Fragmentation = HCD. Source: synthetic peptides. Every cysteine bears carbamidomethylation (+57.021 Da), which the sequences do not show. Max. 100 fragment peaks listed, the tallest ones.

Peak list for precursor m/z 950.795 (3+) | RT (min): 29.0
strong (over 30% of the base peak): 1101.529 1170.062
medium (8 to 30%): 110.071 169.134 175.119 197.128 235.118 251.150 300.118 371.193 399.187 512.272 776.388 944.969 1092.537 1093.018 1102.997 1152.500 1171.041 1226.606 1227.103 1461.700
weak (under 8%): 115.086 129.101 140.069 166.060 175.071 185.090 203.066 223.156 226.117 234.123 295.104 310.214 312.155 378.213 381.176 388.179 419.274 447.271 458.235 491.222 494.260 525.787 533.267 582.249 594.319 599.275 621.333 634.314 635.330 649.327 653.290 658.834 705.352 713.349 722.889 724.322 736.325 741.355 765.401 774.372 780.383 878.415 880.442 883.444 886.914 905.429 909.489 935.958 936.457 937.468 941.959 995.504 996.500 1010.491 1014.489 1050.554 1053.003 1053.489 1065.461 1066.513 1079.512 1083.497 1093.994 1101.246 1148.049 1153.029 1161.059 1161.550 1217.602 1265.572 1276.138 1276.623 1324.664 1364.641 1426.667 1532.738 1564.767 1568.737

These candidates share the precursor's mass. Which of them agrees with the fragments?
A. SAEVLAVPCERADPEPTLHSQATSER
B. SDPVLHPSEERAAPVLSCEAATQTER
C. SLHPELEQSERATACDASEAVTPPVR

It is B, SDPVLHPSEERAAPVLSCEAATQTER. Ion matches (b and y): 2 for A, 25 for B and 1 for C.

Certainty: 99%
Fragment ions:
imm H: 110.071
internal PV-CO: 169.134
a2: 175.071
y1: 175.119
internal PS: 185.090
internal PV: 197.128
b2: 203.066
internal LH-CO: 223.156
internal HP: 235.118
internal LH: 251.150
b3: 300.118
internal PVL: 310.214
internal DPV: 312.155
a4: 371.193
b4-H2O: 381.176
y3-NH3: 388.179
b4: 399.187
internal PVLH: 447.271
b5-H2O: 494.260
b5: 512.272
y4: 533.267
internal PSEER: 599.275
a6: 621.333
y5: 634.314
b6: 649.327
y6: 705.352
y7: 776.388
y16²⁺: 880.442
y24³⁺: 883.444
y8: 905.429
y17-H2O²⁺: 935.958
y17-NH3²⁺: 936.457
y17²⁺: 944.969
y19²⁺: 1053.003
y9: 1065.461
y20-H2O²⁺: 1092.537
y20-NH3²⁺: 1093.018
y20²⁺: 1101.529
y10: 1152.500
y21-H2O²⁺: 1161.059
y21-NH3²⁺: 1161.550
y21²⁺: 1170.062
y22-H2O²⁺: 1217.602
y22²⁺: 1226.606
y22²⁺ iso1: 1227.103
y11: 1265.572
y23²⁺: 1276.138
y24²⁺: 1324.664
y12: 1364.641
y13: 1461.700
y14: 1532.738